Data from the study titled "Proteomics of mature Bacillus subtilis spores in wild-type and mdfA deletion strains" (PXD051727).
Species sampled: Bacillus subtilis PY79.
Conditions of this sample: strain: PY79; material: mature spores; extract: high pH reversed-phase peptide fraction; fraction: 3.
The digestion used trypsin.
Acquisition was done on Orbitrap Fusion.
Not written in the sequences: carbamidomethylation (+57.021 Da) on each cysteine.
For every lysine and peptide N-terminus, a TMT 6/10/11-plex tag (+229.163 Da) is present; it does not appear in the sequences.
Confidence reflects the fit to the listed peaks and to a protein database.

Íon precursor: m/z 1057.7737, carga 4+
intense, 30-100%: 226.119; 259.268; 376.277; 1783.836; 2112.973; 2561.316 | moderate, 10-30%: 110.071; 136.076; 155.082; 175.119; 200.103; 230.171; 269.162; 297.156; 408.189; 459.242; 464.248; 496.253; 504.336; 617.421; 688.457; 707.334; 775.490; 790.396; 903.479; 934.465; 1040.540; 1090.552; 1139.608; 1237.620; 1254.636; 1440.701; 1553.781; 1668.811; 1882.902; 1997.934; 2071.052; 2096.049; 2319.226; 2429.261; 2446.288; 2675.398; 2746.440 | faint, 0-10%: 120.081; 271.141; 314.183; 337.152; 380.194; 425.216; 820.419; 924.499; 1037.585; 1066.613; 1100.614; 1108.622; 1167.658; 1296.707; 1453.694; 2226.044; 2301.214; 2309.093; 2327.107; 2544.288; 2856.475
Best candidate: NDPYALHVN[Deamidated]GEIDDVDDITAEQLYETYQSAIQK at M+1
ID confidence: 90%
PTMs: deamidation on N9
Chemical formula: C180[13C]8H286N42[15N]2O66
Calculated monoisotopic mass: 4226.0585 Da
Species: Bacillus subtilis
Precursor neutral mass: 4227.066 Da (M+1 peak)
Peak annotations: y1 = 376.277, y2 = 504.336, y3 = 617.421, y4 = 688.457, y5 = 775.490, y7 = 1066.613, y8 = 1167.658, y9 = 1296.707, b2 = 459.242, b5 = 790.396, b6 = 903.479, b7 = 1040.540, b8 = 1139.608, b9 = 1254.636, b11 = 1440.701, b12 = 1553.781, b13 = 1668.811, b14 = 1783.836, b15 = 1882.902, b16 = 1997.934, b17 = 2112.973, b18 = 2226.044, b19 = 2327.107, b9-NH3 = 1237.620, b19-H2O = 2309.093, imm. H = 110.071, imm. Y = 136.076, whole tag = 230.171